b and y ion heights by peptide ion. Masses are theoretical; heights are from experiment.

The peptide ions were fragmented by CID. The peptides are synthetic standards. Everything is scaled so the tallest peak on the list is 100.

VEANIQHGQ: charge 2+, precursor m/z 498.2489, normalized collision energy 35
204.098   4 "y2"
229.118   47 "b2"
300.155   12 "b3"
341.157   21 "y3"
384.193   12 "y7++"
396.704   13 "b7++"
414.198   13 "b4"
425.214   1 "b8++"
448.715   10 "y8++"
469.215   51 "y4"
527.282   17 "b5"
582.299   8 "y5"
655.341   5 "b6"
696.342   19 "y6"
767.379   100 "y7"
792.400   3 "b7"
849.421   5 "b8"
896.422   8 "y8"

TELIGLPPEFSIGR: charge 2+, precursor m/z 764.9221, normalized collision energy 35
231.098   1 "b2"
344.182   5 "b3"
451.740   1 "y8++"
457.266   4 "b4"
514.287   8 "b5"
593.335   1 "y11++"
627.371   32 "b6"
649.877   4 "y12++"
805.420   2 "y7"
902.473   100 "y8"
1015.557   5 "y9"
1072.579   19 "y10"
1185.663   3 "y11"

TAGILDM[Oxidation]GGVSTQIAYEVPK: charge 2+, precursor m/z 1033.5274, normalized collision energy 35
343.234   7 "y3"
456.282   3 "b5"
472.277   10 "y4"
571.309   5 "b6"
617.838   1 "y11++"
635.340   22 "y5"
706.377   30 "y6"
718.344   5 "b7"
748.377   2 "y14++"
775.365   2 "b8"
805.890   3 "y15++"
819.461   14 "y7"
832.387   3 "b9"
918.974   5 "y17++"
931.455   31 "b10"
947.520   47 "y8"
983.004   5 "y19++"
1018.487   6 "b11"
1048.567   21 "y9"
1119.535   4 "b12"
1135.599   100 "y10"
1234.668   20 "y11"
1247.594   7 "b13"
1291.689   20 "y12"
1348.711   39 "y13"
1360.678   18 "b14"
1431.715   20 "b15"
1495.746   28 "y14"
1594.778   12 "b16"
1610.773   37 "y15"
1723.857   33 "y16"
1822.889   47 "b18"

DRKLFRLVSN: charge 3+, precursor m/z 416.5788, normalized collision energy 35
133.061   20 "y1"
136.571   2 "b2++"
220.093   20 "y2"
257.161   8 "b4++"
272.135   2 "b2"
319.161   2 "y3"
330.695   2 "b5++"
368.211   3 "y6++"
400.230   20 "b3"
408.746   13 "b6++"
424.753   2 "y7++"
432.245   1 "y4"
465.288   13 "b7++"
488.801   3 "y8++"
513.314   3 "b4"
514.822   98 "b8++"
558.338   100 "b9++"
566.851   24 "y9++"
588.346   3 "y5"
735.415   3 "y6"

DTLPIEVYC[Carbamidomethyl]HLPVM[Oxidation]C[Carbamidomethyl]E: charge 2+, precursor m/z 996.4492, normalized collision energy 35
308.091   8 "y2"
427.219   1 "b4"
455.126   20 "y3"
540.303   2 "b5"
554.195   5 "y4"
651.248   45 "y5"
669.345   3 "b6"
726.801   1 "y11++"
764.332   6 "y6"
768.414   11 "b7"
769.390   3 "b13++"
831.870   100 "y13++"
842.907   6 "b14++"
888.412   19 "y14++"
901.391   14 "y7"
922.923   14 "b15++"
931.477   6 "b8"
938.936   4 "y15++"
1061.421   15 "y8"
1091.508   3 "b9"
1224.485   40 "y9"
1228.567   6 "b10"
1323.553   16 "y10"
1341.651   42 "b11"
1438.703   2 "b12"
1452.596   12 "y11"
1537.772   26 "b13"
1565.680   1 "y12"
1662.732   8 "y13"
1684.807   15 "b14"

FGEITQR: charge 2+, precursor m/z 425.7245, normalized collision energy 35
175.119   13 "y1"
205.097   46 "b2"
303.178   20 "y2"
323.680   3 "y5++"
334.140   67 "b3"
352.190   2 "y6++"
404.225   100 "y3"
447.224   26 "b4"
517.309   77 "y4"
548.271   4 "b5"
646.352   50 "y5"
676.330   3 "b6"
703.373   37 "y6"

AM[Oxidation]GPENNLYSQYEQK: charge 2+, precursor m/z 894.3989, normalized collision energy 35
275.171   4 "y2"
404.214   9 "y3"
502.197   5 "b5"
567.277   32 "y4"
616.240   9 "b6"
695.336   19 "y5"
708.326   1 "y11++"
730.282   7 "b7"
782.368   100 "y6"
785.363   87 "y13++"
843.367   14 "b8"
858.880   5 "y14++"
945.431   73 "y7"
1006.430   22 "b9"
1058.515   31 "y8"
1093.462   6 "b10"
1172.558   24 "y9"
1221.521   8 "b11"
1286.601   19 "y10"
1384.584   10 "b12"
1512.697   6 "y12"
1513.626   12 "b13"
1569.718   14 "y13"
1641.685   8 "b14"

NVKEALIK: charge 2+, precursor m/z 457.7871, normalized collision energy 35
147.113   14 "y1"
214.119   14 "b2"
260.197   13 "y2"
271.650   2 "b5++"
287.184   2 "y5++"
328.192   2 "b6++"
342.214   6 "b3"
351.231   17 "y6++"
373.281   5 "y3"
384.734   1 "b7++"
400.766   17 "y7++"
444.318   20 "y4"
471.256   5 "b4"
542.293   5 "b5"
573.361   36 "y5"
655.377   20 "b6"
701.456   100 "y6"
768.461   28 "b7"
800.524   3 "y7"

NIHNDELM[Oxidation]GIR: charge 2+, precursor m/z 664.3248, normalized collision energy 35
345.224   3 "y3"
365.193   8 "b3"
479.236   4 "b4"
492.260   3 "y4"
550.761   100 "y9++"
577.269   1 "b10++"
594.263   6 "b5"
605.344   4 "y5"
607.303   12 "y10++"
723.306   3 "b6"
734.387   8 "y6"
836.390   2 "b7"
849.413   13 "y7"
963.456   33 "y8"
983.425   3 "b8"
1100.515   15 "y9"
1153.531   5 "b10"